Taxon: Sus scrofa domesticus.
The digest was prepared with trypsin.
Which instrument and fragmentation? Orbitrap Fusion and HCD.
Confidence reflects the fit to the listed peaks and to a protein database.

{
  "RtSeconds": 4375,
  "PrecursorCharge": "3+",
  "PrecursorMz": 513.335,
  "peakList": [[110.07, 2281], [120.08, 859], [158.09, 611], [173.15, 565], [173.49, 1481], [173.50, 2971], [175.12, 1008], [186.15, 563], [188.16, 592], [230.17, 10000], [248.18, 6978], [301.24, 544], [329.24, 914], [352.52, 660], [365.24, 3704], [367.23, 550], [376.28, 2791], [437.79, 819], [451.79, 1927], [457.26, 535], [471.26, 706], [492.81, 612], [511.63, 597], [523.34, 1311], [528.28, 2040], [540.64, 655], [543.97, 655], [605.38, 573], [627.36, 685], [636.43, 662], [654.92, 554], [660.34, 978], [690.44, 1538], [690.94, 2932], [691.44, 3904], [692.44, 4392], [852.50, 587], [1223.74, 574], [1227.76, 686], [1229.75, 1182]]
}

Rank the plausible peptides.
[TMT6plex]-VK[TMT6plex]SELFK[TMT6plex], very high

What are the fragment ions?
m/z 120.08: imm(F)
m/z 230.17: whole tag
m/z 301.24: a1
m/z 329.24: b1
m/z 376.28: y1
m/z 451.79: b4(2+)
m/z 523.34: y2
m/z 605.38: y6(2+)
m/z 636.43: y3
m/z 852.50: y5

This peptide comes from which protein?
Hydroxyacyl-coenzyme A dehydrogenase, mitochondrial (HADH, P00348), residues 126 to 132.

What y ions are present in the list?
y1, y2, y3, y5 and y6.